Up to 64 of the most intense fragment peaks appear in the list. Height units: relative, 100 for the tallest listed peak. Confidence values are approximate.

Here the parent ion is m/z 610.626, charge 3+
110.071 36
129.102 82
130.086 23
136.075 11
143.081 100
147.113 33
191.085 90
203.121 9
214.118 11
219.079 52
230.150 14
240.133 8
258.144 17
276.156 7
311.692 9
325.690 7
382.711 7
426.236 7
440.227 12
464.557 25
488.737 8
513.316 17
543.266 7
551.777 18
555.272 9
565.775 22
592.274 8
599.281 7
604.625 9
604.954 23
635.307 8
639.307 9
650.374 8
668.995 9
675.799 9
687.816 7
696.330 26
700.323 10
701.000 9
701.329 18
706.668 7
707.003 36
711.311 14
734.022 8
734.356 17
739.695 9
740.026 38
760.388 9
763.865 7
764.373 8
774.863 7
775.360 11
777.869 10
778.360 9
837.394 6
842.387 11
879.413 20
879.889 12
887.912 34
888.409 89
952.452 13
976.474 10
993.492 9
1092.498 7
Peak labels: 129.10: y1-H2O+ | 110.07: imm H | 147.11: y1+ | 696.33: b12++ | 604.95: precursor-NH3+++ | 130.09: y1-NH3+ | 565.78: b10++ | 258.14: y2-H2O+ | 513.32: b5+ | 440.23: b8++ | 842.39: b14++ | 136.08: imm Y | 700.32: y5+ | 777.87: b13++ | 976.47: b9-NH3+ | 993.49: b9+ | 639.31: b11++ | 604.63: precursor-H2O+++ | 650.37: b6+ | 488.74: b9-NH3++ | 687.82: b12-NH3++ | 325.69: b6++ | 382.71: b7++ | 276.16: y2+ | 837.39: y6+
Peptide: RAALTHNDNHFNYEK - 99%
Modifications: none; Elemental formula: C79H116N26O25; Theoretical neutral mass: 1828.8605 Da; Bond coverage: 10 of 14

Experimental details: Species in the dataset: Homo sapiens and Mus musculus. Sample details: strain: C57BL/6; material: cerebellum; genotype: wild type; extract: whole tissue lysate (8 M urea); method: Orbitrap Exploris 480. Protein digestion was performed with trypsin. Peptide fragmentation: HCD.